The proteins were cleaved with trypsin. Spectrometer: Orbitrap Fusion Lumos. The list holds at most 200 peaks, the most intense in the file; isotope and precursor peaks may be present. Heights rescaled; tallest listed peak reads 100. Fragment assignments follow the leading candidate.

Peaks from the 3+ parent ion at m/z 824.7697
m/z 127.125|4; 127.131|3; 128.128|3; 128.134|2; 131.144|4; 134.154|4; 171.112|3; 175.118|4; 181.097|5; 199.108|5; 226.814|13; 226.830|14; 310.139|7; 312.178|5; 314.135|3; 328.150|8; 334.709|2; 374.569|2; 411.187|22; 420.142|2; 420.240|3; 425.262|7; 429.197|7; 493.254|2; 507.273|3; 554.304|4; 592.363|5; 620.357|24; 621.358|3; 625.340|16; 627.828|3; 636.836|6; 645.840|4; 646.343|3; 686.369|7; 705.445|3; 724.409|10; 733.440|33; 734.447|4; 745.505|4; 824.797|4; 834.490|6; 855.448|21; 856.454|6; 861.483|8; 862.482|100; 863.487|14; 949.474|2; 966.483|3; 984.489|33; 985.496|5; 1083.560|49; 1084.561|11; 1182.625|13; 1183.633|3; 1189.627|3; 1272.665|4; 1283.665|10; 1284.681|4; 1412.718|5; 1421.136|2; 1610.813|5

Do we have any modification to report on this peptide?
Yes, the following: a TMTpro tag on the N-terminus.

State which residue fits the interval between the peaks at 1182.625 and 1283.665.
Subtraction gives 101.040, which matches the residue mass of threonine (T) (101.048).

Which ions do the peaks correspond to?
175.118 y1 +R, 312.178 y2 +H, 425.262 y3 +L, 554.304 y4 +E, 625.340 y5 +A, 724.409 y6 +V, 855.448 y7 +M, 984.489 y8 +E, 1083.560 y9 +V, 1182.625 y10 +V, 1283.665 y11 +T, 1412.718 y12 +E, 1610.813 y14 +PT, 420.240 b1 +[+304.2071]-D, 507.273 b2 +S, 620.357 b3 +L, 733.440 b4 +L, 862.482 b5 +E, 1189.627 b8 +PTE, 966.483 y8-18, 1272.665 b9-18, 592.363 a3, 705.445 a4, 834.490 a5, 171.112 int VA, 181.097 int PT-18, 199.108 int PT, 310.139 int EPT-18, 328.150 int EPT, 429.197 int PTET, 127.125 reporter ion, 127.131 reporter ion, 128.128 reporter ion, 128.134 reporter ion, 131.144 reporter ion, 134.154 reporter ion, 621.358 b3 isotope, 734.447 b4 isotope, 856.454 y7 isotope, 863.487 b5 isotope, 985.496 y8 isotope, 1084.561 y9 isotope, 1183.633 y10 isotope

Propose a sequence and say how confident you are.
[+304.2071]-DSLLEPTETVVEMVAELHR [99%]